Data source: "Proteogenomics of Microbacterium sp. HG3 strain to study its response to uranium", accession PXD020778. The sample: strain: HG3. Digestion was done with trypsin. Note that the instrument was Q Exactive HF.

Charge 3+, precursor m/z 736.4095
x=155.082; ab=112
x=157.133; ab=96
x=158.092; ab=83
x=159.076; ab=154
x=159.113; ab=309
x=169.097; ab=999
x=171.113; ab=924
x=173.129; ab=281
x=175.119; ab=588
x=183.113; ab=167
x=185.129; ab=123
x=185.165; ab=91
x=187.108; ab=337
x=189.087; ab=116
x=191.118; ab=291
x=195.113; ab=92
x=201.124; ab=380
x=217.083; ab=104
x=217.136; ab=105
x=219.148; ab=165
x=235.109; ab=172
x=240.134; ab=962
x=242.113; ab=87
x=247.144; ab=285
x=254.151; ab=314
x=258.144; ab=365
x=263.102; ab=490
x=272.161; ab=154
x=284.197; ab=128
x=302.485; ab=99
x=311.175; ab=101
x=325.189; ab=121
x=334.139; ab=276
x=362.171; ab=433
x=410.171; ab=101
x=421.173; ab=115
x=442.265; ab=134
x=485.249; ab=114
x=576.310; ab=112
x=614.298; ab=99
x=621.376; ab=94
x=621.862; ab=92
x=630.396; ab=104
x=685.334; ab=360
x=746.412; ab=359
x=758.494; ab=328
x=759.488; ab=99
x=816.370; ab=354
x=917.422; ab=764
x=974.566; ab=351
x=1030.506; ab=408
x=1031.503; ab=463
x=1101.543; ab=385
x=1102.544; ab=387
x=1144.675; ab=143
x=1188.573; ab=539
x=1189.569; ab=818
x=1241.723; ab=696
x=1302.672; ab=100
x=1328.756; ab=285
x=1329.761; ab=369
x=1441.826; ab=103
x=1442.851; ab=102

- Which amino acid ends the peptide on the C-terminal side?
  Arginine, R.

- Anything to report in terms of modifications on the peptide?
  No, nothing to report.

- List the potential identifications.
  VSAFDFVLSPGITDKGALLTR
Match probability: 99%
Could also be: n/a

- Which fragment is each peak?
  158.092 = y1-NH3; 159.113 = a2; 169.097 = b2-H2O; 175.119 = y1; 187.108 = b2; 240.134 = b3-H2O; 242.113 = internal SPG; 254.151 = internal GIT-H2O; 258.144 = b3; 272.161 = internal GIT; 334.139 = internal AFD; 362.171 = internal DFV; 410.171 = internal FDF; 421.173 = internal SAFD; 621.376 = y12(2+); 630.396 = y6; 758.494 = y7; 974.566 = y9; 1102.544 = b11-H2O; 1144.675 = y11; 1241.723 = y12; 1328.756 = y13; 1329.761 = y13 M+1; 1441.826 = y14

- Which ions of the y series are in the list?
  y1, y6, y7, y9, y11, y12, y13 and y14.

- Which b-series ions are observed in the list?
  b2 and b3.

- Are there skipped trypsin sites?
  1 skipped, after K15.